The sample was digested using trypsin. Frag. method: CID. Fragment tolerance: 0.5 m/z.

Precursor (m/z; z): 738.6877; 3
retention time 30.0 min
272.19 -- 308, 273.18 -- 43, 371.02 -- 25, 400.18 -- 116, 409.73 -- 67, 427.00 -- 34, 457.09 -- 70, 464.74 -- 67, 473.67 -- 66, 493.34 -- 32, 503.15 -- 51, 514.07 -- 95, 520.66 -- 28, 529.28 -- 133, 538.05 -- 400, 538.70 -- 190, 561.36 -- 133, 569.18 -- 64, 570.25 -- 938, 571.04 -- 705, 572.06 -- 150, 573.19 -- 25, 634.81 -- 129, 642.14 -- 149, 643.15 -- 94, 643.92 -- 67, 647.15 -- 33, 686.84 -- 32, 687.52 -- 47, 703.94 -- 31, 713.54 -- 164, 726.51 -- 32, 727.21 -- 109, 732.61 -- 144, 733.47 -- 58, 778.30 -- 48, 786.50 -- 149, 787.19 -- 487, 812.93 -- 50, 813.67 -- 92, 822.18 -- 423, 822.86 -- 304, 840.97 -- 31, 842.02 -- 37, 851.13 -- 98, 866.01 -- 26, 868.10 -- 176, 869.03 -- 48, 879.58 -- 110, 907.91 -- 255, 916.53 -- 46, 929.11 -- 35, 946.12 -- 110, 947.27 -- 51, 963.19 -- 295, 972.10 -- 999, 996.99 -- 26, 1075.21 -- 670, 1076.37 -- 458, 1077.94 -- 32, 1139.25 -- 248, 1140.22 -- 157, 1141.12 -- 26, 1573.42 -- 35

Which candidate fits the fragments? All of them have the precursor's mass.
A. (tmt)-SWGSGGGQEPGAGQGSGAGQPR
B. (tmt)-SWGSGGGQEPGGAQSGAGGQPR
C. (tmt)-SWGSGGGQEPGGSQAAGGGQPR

C. The b and y ion matches total 13 for A, 16 for B and 19 for C.

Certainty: 99%
Peak annotations: 272.19 [y2] | 400.18 [y3] | 457.09 [y4] | 464.74 [y10^2] | 493.34 [y11^2] | 503.15 [b2] | 514.07 [y5] | 538.05 [b9^2] | 561.36 [y13-18^2] | 570.25 [y13^2] | 634.81 [y14^2 or b12-18^2] | 642.14 [y7] | 647.15 [b4] | 727.21 [y16^2] | 732.61 [precursor-18^3] | 787.19 [b15^2] | 813.67 [b16-18^2 or b16-17^2] | 822.18 [b16^2] | 851.13 [b17^2] | 879.58 [b18^2] | 907.91 [b19^2] | 946.12 [b8] | 947.27 [b8 M+1] | 963.19 [b20-18^2 or b20-17^2] | 972.10 [b20^2] | 1075.21 [b9] | 1076.37 [b9 M+1] | 1139.25 [y13] | 1140.22 [y13 M+1]